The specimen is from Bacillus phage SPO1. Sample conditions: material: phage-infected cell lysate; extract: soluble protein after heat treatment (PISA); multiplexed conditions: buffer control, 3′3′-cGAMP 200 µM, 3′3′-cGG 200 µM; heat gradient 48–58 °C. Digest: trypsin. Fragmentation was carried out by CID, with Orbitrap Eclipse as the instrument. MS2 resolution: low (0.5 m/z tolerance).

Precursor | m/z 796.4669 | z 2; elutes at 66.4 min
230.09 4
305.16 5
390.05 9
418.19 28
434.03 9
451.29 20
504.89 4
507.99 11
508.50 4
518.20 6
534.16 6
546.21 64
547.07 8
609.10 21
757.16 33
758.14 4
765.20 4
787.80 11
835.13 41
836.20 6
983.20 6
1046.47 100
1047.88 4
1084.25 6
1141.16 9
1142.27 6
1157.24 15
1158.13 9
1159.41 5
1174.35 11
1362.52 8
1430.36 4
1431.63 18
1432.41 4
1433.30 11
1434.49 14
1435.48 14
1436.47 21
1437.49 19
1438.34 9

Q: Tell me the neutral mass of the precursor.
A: Computed: 1590.919 Da. Method: (m/z − 1.00728) × 2.

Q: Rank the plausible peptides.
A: (tmtpro)-LQPNPETGK(tmtpro), 0.99

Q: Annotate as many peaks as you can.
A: 390.05: a1+, 418.19: b1+ or y5++, 434.03: y1-NH3+, 451.29: y1+, 507.99: y2+, 518.20: a2+, 546.21: b2+, 547.07: b2+ 13C, 609.10: y3+, 757.16: b4+, 758.14: b4+ 13C, 835.13: y5+, 983.20: b6+, 1046.47: y7+, 1084.25: b7+, 1141.16: b8+, 1142.27: b8+ 13C, 1157.24: y8-NH3+, 1158.13: y8-NH3+ 13C, 1174.35: y8+

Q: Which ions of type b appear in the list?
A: b2, b4, b6, b7 and b8.

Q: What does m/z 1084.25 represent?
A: The peak at m/z 1084.25 belongs to b7+, i.e. the first 7 residues (LQPNPET), charge 1+.

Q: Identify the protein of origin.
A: Ribonucleoside-diphosphate reductase (2.9, B6V2M9), residues 334 to 342.

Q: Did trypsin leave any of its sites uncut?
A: There are none.